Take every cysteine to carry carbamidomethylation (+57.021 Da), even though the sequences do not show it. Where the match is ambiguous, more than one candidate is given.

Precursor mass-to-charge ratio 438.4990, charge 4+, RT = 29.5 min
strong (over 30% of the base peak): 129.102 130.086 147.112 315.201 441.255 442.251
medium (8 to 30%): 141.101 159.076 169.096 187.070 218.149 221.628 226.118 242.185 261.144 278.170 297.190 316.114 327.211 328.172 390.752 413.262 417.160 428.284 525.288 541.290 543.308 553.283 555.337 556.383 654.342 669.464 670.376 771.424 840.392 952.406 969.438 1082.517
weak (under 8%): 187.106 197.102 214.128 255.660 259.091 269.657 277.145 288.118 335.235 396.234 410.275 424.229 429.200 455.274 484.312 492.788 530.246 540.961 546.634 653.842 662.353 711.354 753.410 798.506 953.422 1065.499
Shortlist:
1) IGRNPQTGEEIKIPAK (99%)
Modified residues: none
Elemental formula: C76H131N23O24
Monoisotopic mass: 1749.9737 Da
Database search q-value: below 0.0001
Protein: Viral histone-like protein (hupB, A0A0K2GIF8)
Taxon: Nitrospira moscoviensis
Assigned peaks:
147.112  y1
218.149  y2
315.201  y3
428.284  y4
556.383  y5
669.464  y6
335.235  y6++
798.506  y7
492.788  y9++
543.308  y10++
546.634  y15+++
327.211  b3
441.255  b4
269.657  b5++
1082.517  b10
662.353  b12++
129.102  y1-H2O
130.086  y1-NH3
297.190  y3-H2O
410.275  y4-H2O
390.752  y7-H2O++
455.274  y8-H2O++
424.229  b4-NH3
261.144  b5-NH3++
1065.499  b10-NH3
653.842  b12-NH3++
413.262  a4
141.101  int PA-CO
159.076  int TG
169.096  int PA
187.070  int GE
214.128  int GR
226.118  int PQ
242.185  int IK
259.091  int EE
288.118  int TGE
316.114  int GEE
328.172  int GRN
417.160  int TGEE
484.312  int EIKI

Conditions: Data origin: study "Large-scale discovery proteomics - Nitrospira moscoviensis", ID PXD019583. This sample is of Nitrospira moscoviensis origin. Sample conditions: run type: fraction series; strain: M-1; genome: NZ_CP011801.1; material: cells; medium: NOB mineral salts medium with nitrite; setting: membrane bioreactor, steady state; extract: soluble protein fraction, high pH reversed-phase fractionated; fraction: high pH fraction 6. The enzyme used for digestion was trypsin. Instrument | Q Exactive.